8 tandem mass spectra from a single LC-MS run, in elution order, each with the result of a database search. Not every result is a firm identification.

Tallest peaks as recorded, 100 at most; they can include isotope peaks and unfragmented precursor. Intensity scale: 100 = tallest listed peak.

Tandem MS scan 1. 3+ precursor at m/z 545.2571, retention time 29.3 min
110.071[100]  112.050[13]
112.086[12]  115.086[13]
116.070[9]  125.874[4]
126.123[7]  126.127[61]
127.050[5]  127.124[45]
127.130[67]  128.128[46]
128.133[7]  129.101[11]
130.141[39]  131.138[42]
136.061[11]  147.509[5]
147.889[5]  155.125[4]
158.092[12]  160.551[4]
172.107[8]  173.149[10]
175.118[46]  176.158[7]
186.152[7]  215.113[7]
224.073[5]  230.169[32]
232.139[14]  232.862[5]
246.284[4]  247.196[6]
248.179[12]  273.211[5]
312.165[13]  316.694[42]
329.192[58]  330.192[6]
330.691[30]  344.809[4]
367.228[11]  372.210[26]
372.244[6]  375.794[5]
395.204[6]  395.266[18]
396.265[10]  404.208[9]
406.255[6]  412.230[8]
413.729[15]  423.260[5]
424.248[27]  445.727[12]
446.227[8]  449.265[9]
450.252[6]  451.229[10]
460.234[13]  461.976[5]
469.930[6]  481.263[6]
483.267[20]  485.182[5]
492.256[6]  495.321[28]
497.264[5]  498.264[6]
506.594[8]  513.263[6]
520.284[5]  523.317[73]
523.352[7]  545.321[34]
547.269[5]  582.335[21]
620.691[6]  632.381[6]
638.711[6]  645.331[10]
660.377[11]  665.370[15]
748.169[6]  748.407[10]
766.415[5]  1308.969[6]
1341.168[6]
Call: (+229.16)-HGVHM(+15.99)M(+15.99)VAT(+79.97)PGR, 99%
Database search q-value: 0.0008; Residues the ladder does not order: M6-T9
Identified fragments: y1 175.118; y2 232.139; y3 329.192; b1 367.228; b2 424.248; b3 523.317; b4 660.377; b4++ 330.691; b5++ 404.208; y1-NH3 158.092; y2-NH3 215.113; y3-NH3 312.165; y4-H3PO4 412.230; y5-H3PO4 483.267; y6-H3PO4 582.335; b5-H2O++ 395.204; a3 495.321; a4 632.381; immonium H 110.071; immonium R-NH3 112.086; cleaved tag 230.169; reporter 126.123; reporter 126.127; reporter 127.124; reporter 127.130; reporter 128.128; reporter 128.133; reporter 130.141; reporter 131.138; y3 isotope 330.192

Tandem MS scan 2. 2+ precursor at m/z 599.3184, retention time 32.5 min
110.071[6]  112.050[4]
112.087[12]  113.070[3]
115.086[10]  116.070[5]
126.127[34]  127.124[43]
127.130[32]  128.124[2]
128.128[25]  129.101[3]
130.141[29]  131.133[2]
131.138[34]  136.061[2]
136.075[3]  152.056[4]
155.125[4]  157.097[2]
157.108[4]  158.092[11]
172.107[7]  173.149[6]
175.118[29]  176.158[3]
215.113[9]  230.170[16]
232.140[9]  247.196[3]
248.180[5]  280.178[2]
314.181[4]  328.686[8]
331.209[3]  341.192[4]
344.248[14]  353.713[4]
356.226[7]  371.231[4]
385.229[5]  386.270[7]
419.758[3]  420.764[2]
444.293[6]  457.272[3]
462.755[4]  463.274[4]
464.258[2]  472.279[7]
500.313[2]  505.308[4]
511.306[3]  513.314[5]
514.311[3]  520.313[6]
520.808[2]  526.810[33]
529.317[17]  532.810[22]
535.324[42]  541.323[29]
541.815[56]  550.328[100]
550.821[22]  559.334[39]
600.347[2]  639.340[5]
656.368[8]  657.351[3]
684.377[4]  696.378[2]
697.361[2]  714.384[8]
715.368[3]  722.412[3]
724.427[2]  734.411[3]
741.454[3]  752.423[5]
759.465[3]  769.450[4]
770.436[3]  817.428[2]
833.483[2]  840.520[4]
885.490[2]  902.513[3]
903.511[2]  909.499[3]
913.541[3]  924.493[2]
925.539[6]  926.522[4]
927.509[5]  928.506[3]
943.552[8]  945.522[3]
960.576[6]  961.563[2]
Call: (+229.16)-RNSS(+79.97)IVGR, 95%
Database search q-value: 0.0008; Residues the ladder does not order: S3-S4
Identified fragments: y1 175.118; y2 232.140; y3 331.209; y4 444.293; b1 386.270; b2 500.313; y1-H2O 157.108; y1-NH3 158.092; y2-NH3 215.113; y3-NH3 314.181; y5-H3PO4 513.314; y7-H3PO4 714.384; b4-H3PO4 656.368; b4-H3PO4++ 328.686; b5-H3PO4 769.450; b5-H3PO4++ 385.229; b7-H3PO4 925.539; b7-H3PO4++ 463.274; prec-H3PO4++ 550.328; immonium R-NH3 112.087; cleaved tag 230.170; reporter 126.127; reporter 127.124; reporter 127.130; reporter 128.124; reporter 128.128; reporter 130.141; reporter 131.133; reporter 131.138

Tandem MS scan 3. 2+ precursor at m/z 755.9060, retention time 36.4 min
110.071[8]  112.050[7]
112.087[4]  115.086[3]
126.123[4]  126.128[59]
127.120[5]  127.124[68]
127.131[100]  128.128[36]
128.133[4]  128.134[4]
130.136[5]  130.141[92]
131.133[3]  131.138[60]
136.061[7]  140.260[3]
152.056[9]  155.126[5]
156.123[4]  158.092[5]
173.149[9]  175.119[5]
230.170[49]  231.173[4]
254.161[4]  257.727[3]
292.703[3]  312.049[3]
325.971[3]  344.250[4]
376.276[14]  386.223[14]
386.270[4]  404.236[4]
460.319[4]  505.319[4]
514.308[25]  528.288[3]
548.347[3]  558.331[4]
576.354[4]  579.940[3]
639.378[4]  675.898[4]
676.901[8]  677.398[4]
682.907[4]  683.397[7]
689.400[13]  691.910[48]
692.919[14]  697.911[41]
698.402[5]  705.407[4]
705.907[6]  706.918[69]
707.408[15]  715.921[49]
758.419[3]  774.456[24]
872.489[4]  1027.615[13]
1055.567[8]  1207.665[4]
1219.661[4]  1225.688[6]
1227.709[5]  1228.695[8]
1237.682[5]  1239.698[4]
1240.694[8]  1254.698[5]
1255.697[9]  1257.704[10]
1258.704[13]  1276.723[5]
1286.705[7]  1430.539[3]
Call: (+229.16)-SS(+79.97)PRPTAEK(+229.16), 98%
Residues the ladder does not order: S1-S2, P3-R4, P5-T6
Identified fragments: y1 376.276; y2 505.319; y3 576.354; y5 774.456; y7 1027.615; y7++ 514.308; b2-H3PO4 386.223; b4-H3PO4 639.378; prec-H3PO4++ 706.918; immonium R-NH3 112.087; cleaved tag 230.170; reporter 126.123; reporter 126.128; reporter 127.120; reporter 127.124; reporter 127.131; reporter 128.128; reporter 128.133; reporter 128.134; reporter 130.136; reporter 130.141; reporter 131.133; reporter 131.138; cleaved tag isotope 231.173

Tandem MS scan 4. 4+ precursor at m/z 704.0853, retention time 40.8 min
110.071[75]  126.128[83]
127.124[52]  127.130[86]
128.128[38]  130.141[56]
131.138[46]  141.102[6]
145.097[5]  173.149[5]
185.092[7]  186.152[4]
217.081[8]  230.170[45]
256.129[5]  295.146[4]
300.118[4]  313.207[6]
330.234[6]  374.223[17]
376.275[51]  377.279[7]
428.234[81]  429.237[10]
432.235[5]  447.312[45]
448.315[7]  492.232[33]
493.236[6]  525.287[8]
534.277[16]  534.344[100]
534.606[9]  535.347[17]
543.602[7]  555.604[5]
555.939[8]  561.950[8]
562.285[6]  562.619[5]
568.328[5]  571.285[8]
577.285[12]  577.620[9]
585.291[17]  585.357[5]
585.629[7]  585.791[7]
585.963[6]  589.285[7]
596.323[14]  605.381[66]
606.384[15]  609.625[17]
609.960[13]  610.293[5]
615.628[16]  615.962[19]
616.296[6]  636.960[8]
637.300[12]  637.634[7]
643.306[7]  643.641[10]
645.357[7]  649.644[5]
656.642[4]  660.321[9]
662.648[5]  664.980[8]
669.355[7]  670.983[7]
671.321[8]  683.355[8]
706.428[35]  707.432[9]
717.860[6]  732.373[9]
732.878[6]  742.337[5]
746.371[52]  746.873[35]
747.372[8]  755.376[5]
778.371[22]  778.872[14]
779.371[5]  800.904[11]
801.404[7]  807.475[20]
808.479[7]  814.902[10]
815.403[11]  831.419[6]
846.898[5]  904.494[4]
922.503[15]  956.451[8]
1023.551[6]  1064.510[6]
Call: (+229.16)-M(+15.99)DPASSGEGRPVS(+79.97)GHTDTTASAK(+229.16), 45%; else (+229.16)-M(+15.99)DPAS(+79.97)SGEGRPVSGHTDTTASAK(+229.16), 35%; else (+229.16)-M(+15.99)DPASS(+79.97)GEGRPVSGHTDTTASAK(+229.16), 20%
Identified fragments (first sequence): y1 376.275; y2 447.312; y3 534.344; y4 605.381; y5 706.428; y6 807.475; y7 922.503; y8 1023.551; b2 492.232; b3 589.285; b4 660.321; y7-H2O 904.494; b2-CH4SO 428.234; b3-CH4SO 525.287; b4-CH4SO 596.323; b5-CH4SO 683.355; b8-CH4SO 956.451; b14-H3PO4++ 778.371; b15-H3PO4++ 846.898; int(TD) 217.081; int(PAS) 256.129; immonium H 110.071; cleaved tag 230.170; reporter 126.128; reporter 127.124; reporter 127.130; reporter 128.128; reporter 130.141; reporter 131.138; y1 isotope 377.279; b2-CH4SO isotope 429.237; y2 isotope 448.315; b2 isotope 493.236; y3 isotope 535.347; y4 isotope 606.384; y5 isotope 707.432; b14-H3PO4++ isotope 778.872; b14-H3PO4++ 2nd isotope 779.371; y6 isotope 808.479

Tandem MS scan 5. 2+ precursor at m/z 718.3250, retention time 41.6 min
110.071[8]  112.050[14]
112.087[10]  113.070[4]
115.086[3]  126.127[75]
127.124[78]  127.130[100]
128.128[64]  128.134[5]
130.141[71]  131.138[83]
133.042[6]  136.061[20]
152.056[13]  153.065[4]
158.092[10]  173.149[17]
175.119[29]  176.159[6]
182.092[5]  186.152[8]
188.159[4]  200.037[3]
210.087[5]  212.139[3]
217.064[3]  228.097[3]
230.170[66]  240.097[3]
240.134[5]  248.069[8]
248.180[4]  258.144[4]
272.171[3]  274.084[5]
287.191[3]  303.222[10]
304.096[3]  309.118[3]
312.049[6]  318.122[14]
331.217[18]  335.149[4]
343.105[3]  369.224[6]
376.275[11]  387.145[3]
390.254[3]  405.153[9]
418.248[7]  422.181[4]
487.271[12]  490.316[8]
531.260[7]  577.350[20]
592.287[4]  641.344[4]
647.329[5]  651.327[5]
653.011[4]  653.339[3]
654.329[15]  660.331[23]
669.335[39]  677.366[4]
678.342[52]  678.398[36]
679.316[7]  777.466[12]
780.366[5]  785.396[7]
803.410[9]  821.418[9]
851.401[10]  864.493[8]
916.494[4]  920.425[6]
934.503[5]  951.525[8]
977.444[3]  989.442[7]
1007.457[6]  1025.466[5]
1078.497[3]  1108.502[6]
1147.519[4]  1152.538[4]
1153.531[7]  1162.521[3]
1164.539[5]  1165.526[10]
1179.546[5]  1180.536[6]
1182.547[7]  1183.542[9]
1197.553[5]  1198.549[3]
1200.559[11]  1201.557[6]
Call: (+229.16)-TSS(+79.97)ATSGLSC(+57.02)R, 85%; else (+229.16)-TS(+79.97)SATSGLSC(+57.02)R, 10%
Residues the ladder does not order: G7-L8
Identified fragments (first sequence): y1 175.119; y2 335.149; y3 422.181; y5 592.287; y6 679.316; y7 780.366; y8 851.401; b1 331.217; b2 418.248; y1-NH3 158.092; y2-NH3 318.122; y3-NH3 405.153; y9-H3PO4 920.425; y10-H3PO4 1007.457; b3-H3PO4 487.271; b7-H3PO4 803.410; b8-H3PO4 916.494; a1 303.222; a2 390.254; prec-H3PO4++ 669.335; int(SGL-H2O) 240.134; int(SGL) 258.144; immonium R-NH3 112.087; immonium C(cam) 133.042; cleaved tag 230.170; reporter 126.127; reporter 127.124; reporter 127.130; reporter 128.128; reporter 128.134; reporter 130.141; reporter 131.138

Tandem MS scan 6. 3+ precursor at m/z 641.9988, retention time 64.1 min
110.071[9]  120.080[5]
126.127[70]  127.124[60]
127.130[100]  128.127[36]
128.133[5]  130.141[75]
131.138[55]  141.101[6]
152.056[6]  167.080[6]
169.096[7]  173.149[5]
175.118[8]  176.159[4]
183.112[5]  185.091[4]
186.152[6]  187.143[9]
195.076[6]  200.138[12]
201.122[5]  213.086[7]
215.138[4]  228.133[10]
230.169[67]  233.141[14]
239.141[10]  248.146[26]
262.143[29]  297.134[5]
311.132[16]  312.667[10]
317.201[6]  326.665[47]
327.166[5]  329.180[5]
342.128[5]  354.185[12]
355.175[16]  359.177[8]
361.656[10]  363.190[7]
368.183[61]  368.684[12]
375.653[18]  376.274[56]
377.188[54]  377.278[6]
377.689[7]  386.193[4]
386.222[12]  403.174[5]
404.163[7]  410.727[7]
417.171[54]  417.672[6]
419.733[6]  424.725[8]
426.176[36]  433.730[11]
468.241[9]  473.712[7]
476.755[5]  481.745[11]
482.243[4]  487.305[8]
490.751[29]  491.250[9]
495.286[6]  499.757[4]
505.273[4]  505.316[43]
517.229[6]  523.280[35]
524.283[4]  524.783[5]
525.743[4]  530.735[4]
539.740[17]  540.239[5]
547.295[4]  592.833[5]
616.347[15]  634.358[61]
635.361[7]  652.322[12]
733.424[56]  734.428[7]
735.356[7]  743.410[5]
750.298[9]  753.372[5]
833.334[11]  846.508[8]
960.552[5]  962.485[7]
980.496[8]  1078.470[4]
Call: (+229.16)-SS(+79.97)HETLNIVEEK(+229.16), 90%; else (+229.16)-S(+79.97)SHETLNIVEEK(+229.16), 5%
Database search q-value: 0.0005; Residues the ladder does not order: S2-H3
Identified fragments (first sequence): y1 376.274; y2 505.316; y3 634.358; y4 733.424; y5 846.508; y6 960.552; b1 317.201; b3++ 311.132; b4 750.298; b4++ 375.653; b5++ 426.176; b7 1078.470; b7++ 539.740; y2-H2O 487.305; y3-H2O 616.347; b2-H3PO4 386.222; b3-H3PO4 523.280; b3-H3PO4++ 262.143; b4-H3PO4 652.322; b4-H3PO4++ 326.665; b5-H3PO4 753.372; b5-H2O 833.334; b5-H3PO4++ 377.188; b5-H2O++ 417.171; b6-H3PO4++ 433.730; b6-H2O++ 473.712; b7-H3PO4 980.496; b7-H3PO4++ 490.751; b7-H2O++ 530.735; b8-H3PO4++ 547.295; prec++ 962.485; int(TL-CO) 187.143; int(LN-CO) 200.138; int(TL) 215.138; int(LN) 228.133; int(TLN) 329.180; immonium H 110.071; cleaved tag 230.169; reporter 126.127; reporter 127.124; reporter 127.130; reporter 128.127; reporter 128.133; reporter 130.141; reporter 131.138; b4-H3PO4++ isotope 327.166; y1 isotope 377.278; b5-H3PO4++ isotope 377.689; b5-H2O++ isotope 417.672; b7-H3PO4++ isotope 491.250; b3-H3PO4 isotope 524.283; b7++ isotope 540.239; y3 isotope 635.361; y4 isotope 734.428

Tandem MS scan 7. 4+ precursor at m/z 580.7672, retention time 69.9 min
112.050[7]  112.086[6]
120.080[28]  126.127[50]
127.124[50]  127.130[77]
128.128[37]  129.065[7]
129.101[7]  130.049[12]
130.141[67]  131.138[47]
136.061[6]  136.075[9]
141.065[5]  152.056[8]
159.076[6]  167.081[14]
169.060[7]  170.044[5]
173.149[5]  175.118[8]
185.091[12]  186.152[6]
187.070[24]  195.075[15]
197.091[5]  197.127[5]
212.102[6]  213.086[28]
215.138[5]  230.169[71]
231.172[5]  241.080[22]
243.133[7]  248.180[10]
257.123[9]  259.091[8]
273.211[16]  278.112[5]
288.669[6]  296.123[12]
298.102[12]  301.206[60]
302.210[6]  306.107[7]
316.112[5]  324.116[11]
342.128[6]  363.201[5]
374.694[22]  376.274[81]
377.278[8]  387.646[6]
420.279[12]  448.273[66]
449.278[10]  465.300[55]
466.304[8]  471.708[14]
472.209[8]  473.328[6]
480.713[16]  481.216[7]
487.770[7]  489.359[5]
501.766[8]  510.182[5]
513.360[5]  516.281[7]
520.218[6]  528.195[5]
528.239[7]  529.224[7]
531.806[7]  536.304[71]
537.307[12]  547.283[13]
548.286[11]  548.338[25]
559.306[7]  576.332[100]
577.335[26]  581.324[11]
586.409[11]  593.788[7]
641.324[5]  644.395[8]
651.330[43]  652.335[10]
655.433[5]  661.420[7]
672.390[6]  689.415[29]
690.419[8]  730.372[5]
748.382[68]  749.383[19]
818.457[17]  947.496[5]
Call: (+229.16)-AFQLEEGEET(+79.97)EPDC(+57.02)K(+229.16), 99%
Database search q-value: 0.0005; Residues the ladder does not order: G7-E11
Identified fragments: y1 376.274; y2 536.304; y3 651.330; y4 748.382; y4++ 374.694; b1 301.206; b2 448.273; b3 576.332; b4 689.415; b5 818.457; b6 947.496; y4-H2O 730.372; b3-NH3 559.306; b4-NH3 672.390; a1 273.211; a2 420.279; a3 548.338; a4 661.420; int(EG-CO) 159.076; int(EG-H2O) 169.060; int(PD-CO) 185.091; int(EG) 187.070; int(PD) 213.086; int(LE-CO) 215.138; int(EE-H2O) 241.080; int(LE) 243.133; int(EE) 259.091; int(EEG-H2O) 298.102; int(EEG) 316.112; int(EPD-H2O) 324.116; int(EPD) 342.128; immonium F 120.080; cleaved tag 230.169; reporter 126.127; reporter 127.124; reporter 127.130; reporter 128.128; reporter 130.141; reporter 131.138; cleaved tag isotope 231.172; b1 isotope 302.210; y1 isotope 377.278; b2 isotope 449.278; y2 isotope 537.307; b3 isotope 577.335; y3 isotope 652.335; b4 isotope 690.419; y4 isotope 749.383

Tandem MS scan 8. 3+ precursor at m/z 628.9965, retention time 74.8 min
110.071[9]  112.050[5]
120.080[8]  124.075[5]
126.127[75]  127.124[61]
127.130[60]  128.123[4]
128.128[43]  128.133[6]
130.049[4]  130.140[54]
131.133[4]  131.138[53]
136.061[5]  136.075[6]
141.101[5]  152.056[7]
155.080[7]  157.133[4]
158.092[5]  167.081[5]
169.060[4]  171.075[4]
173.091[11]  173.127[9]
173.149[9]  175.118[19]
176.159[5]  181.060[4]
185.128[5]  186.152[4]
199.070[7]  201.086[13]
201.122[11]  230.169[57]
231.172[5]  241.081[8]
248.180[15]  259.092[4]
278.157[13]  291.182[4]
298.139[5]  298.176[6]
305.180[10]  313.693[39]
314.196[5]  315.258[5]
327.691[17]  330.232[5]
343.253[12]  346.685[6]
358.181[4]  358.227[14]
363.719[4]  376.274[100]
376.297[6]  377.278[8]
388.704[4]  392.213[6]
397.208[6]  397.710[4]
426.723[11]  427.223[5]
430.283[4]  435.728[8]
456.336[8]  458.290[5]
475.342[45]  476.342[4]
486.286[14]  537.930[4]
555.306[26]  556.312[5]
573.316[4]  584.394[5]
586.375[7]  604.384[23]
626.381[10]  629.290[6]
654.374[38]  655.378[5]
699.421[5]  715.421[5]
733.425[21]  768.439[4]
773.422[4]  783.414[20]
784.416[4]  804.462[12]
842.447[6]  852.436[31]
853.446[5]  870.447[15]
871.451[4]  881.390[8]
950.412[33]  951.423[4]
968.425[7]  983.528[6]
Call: (+229.16)-QQS(+79.97)VESLAEEVK(+229.16), 99%
Residues the ladder does not order: S3-E5
Identified fragments: y1 376.274; y2 475.342; y3 604.384; y4 733.425; y5 804.462; b1 358.227; b2 486.286; b5 881.390; b6 968.425; y3-H2O 586.375; y4-H2O 715.421; b3-H3PO4 555.306; b4-H3PO4 654.374; b5-H3PO4 783.414; b6-H3PO4 870.447; b6-H2O 950.412; b7-H3PO4 983.528; a1 330.232; a2 458.290; int(LA-CO) 157.133; int(AE-CO) 173.091; int(SL-CO) 173.127; int(LA) 185.128; int(AE) 201.086; int(SL) 201.122; int(EE-H2O) 241.081; int(EE) 259.092; cleaved tag 230.169; reporter 126.127; reporter 127.124; reporter 127.130; reporter 128.123; reporter 128.128; reporter 128.133; reporter 130.140; reporter 131.133; reporter 131.138; cleaved tag isotope 231.172; y1 isotope 377.278; y2 isotope 476.342; b3-H3PO4 isotope 556.312; b4-H3PO4 isotope 655.378; b5-H3PO4 isotope 784.416; b6-H3PO4 isotope 871.451; b6-H2O isotope 951.423

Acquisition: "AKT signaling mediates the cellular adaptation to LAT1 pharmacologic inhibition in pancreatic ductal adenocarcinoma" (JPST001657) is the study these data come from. The analysed material came from Homo sapiens. Digestion was done with trypsin. Which instrument? Q Exactive.